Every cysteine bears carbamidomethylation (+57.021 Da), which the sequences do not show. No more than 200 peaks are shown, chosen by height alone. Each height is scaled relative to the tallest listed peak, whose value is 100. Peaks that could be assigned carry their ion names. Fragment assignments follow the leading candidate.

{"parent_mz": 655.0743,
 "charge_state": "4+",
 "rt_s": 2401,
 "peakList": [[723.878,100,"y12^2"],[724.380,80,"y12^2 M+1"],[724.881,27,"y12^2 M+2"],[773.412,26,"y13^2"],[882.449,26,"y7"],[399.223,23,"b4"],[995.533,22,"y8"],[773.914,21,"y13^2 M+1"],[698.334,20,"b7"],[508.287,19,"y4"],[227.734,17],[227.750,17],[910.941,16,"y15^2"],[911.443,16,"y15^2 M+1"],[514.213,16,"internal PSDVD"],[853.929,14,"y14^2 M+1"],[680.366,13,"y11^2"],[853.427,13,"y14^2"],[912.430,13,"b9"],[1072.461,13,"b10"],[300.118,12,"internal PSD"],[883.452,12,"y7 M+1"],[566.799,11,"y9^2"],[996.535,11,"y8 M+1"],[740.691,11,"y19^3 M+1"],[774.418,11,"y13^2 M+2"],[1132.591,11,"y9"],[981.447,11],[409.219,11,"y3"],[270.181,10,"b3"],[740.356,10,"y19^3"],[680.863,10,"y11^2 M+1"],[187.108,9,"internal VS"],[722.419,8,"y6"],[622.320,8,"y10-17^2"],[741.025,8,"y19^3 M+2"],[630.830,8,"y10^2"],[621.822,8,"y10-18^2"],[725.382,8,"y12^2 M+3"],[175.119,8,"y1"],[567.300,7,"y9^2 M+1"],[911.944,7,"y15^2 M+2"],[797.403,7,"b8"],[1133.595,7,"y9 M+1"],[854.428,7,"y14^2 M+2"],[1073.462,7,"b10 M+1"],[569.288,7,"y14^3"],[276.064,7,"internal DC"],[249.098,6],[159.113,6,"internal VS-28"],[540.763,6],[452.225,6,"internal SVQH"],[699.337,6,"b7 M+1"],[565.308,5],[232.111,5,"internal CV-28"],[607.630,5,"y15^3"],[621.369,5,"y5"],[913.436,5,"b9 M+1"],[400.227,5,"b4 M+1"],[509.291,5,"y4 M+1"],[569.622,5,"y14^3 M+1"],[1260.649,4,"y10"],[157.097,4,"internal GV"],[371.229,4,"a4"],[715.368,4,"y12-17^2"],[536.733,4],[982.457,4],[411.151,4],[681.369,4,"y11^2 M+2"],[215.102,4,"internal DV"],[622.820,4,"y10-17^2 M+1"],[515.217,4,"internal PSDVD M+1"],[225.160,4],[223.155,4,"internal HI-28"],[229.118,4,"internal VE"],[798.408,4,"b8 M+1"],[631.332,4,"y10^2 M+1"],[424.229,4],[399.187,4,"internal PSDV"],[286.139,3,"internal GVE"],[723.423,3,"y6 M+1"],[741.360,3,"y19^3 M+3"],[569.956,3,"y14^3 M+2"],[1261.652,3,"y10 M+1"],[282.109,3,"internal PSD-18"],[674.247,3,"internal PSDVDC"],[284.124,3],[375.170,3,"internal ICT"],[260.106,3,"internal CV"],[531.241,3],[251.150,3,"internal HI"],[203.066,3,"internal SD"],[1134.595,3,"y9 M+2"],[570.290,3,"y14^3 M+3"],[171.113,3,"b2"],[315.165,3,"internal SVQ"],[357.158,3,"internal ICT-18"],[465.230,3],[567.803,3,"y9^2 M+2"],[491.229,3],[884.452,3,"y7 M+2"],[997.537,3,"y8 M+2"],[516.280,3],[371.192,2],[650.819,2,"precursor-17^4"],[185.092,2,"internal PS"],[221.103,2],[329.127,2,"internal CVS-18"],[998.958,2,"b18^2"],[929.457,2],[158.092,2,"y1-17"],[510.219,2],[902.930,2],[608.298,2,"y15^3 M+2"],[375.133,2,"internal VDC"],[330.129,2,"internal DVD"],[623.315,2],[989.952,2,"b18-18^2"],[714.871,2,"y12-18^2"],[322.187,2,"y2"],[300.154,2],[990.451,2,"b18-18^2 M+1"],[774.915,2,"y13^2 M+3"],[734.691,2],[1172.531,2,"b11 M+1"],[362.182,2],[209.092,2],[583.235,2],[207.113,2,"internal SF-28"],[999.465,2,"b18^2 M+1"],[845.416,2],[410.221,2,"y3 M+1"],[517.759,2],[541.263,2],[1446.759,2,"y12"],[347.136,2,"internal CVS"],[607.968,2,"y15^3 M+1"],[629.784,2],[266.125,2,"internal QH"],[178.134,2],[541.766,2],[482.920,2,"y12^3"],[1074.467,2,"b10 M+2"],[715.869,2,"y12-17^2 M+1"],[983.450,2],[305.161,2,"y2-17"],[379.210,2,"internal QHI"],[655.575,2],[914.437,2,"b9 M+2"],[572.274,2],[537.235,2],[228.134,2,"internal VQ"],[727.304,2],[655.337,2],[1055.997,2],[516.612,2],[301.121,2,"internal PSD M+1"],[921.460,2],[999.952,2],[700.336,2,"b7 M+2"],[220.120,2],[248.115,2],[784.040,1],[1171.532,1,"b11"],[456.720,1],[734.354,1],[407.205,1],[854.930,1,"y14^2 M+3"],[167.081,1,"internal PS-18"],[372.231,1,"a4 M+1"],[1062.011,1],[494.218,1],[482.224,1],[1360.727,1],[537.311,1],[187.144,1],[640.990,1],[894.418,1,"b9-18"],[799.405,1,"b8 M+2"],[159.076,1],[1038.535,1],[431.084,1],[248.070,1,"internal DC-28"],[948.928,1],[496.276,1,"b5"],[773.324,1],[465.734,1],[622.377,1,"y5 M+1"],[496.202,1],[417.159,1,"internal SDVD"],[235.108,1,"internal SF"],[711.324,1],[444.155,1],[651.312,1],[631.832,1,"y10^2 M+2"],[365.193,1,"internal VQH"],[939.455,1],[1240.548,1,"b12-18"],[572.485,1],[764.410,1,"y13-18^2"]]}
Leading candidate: LGVEPSDVDCVSVQHICTIVSFR
Estimated probability: 99%
Modifications: only the fixed ones
Monoisotopic mass: 2616.2676 Da
Share of listed intensity explained: 84%
Cleavages seen: 20 of 22
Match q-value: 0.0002
Observed mass: 2616.268 Da
Order not fixed by the main ion series: L1-G2, S6-D7

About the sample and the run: Cleaved with trypsin. The peptide ions were fragmented by HCD.